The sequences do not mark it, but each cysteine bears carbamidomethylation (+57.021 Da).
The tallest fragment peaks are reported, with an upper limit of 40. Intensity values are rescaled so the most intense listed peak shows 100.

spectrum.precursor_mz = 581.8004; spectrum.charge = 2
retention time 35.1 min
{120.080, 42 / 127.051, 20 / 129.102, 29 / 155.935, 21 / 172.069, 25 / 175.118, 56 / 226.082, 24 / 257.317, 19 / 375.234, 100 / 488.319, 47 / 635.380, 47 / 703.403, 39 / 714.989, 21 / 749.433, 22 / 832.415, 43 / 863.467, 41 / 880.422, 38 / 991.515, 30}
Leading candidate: GNQNNFISLR (0.99)
Mods: none | Precursor error: -2.4 ppm | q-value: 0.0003
What each peak is: 175.12 is y1; 375.23 is y3; 488.32 is y4; 635.38 is y5; 749.43 is y6; 863.47 is y7; 991.52 is y8; 172.07 is b2; 120.08 is F immonium

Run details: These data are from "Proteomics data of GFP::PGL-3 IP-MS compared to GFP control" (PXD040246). The sample was obtained from Caenorhabditis elegans. Proteolysis was carried out with trypsin. Note that the data were acquired on Orbitrap Exploris 480 with HCD fragmentation.